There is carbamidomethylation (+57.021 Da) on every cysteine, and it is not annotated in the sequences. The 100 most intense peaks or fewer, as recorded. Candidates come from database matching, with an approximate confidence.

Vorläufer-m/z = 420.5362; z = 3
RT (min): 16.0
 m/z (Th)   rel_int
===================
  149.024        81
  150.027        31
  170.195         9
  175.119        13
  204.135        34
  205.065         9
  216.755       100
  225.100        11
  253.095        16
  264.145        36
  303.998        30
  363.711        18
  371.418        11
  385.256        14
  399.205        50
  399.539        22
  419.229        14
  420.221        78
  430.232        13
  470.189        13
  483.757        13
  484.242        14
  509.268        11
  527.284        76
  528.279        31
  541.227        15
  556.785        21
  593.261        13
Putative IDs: {"M[+15.9949]GAEEAKPPEGK": "99%"}
Modified residues: oxidation on M1 | Calculated mass: 1258.5864 Da | Error: +0.3 ppm | Intensity explained: 46% | Bond coverage: 6 of 11 | Protein: Chromogranin-A (CHGA, P05059) | Taxon: Bos taurus | Precursor neutral mass: 1258.587 Da
Peak identities:
m/z 204.135: y2
m/z 430.232: y4
m/z 527.284: y5
m/z 264.145: y5 2+
m/z 363.711: y7 2+
m/z 528.279: y10 2+
m/z 556.785: y11 2+
m/z 205.065: b2
m/z 509.268: y5-H2O
m/z 484.242: y9-NH3 2+
m/z 470.189: b5-CH4SO
m/z 541.227: b6-CH4SO
m/z 399.205: precursor-CH4SO 3+
m/z 399.539: precursor-CH4SO 3+ iso1

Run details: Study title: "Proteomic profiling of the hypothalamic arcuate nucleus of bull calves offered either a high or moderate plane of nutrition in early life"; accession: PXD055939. Sample: Bos taurus. Conditions of this sample: material: hypothalamic arcuate nucleus. Proteins were digested with trypsin. MS instrument: Q Exactive HF | fragmentation: HCD.